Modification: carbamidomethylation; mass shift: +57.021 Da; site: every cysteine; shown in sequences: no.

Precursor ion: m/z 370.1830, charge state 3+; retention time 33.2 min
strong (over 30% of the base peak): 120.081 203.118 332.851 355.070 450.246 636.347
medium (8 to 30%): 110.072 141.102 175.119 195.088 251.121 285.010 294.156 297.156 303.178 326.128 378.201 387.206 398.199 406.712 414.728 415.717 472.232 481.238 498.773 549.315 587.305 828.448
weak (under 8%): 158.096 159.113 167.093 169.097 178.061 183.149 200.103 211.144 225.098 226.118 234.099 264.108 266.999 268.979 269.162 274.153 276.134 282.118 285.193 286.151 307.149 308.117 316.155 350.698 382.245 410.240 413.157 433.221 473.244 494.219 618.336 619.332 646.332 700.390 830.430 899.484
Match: FMGHSVFQR, probability 99%
Chemical formula: C50H73N15O12S; Calculated mass: 1107.5284 Da; Intensity explained: 56%; Cleavages seen: 8 of 8; Protein match: Thyrotropin-releasing hormone-degrading ectoenzyme (TRHDE, Q9UKU6); Protein positions: 585-593; Precursor neutral mass: 1107.527 Da
Assigned peaks: 110.072 [imm H], 120.081 [imm F], 167.093 [GH-CO internal], 175.119 [y1], 195.088 [GH internal], 225.098 [HS internal], 251.121 [a2], 264.108 [GHS-H2O internal], 276.134 [FQ internal], 282.118 [GHS internal], 286.151 [y2-NH3], 303.178 [y2], 326.128 [MGH internal], 378.201 [y6-H2O(2+)], 387.206 [y6(2+)], 406.712 [y7-H2O(2+)], 413.157 [MGHS internal], 415.717 [y7(2+)], 433.221 [y3-NH3], 450.246 [y3], 472.232 [y8-H2O(2+)], 481.238 [y8(2+)], 549.315 [y4], 618.336 [y5-H2O], 636.347 [y5], 830.430 [y7]

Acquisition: Organism of origin: Homo sapiens. The fragmentation method was HCD.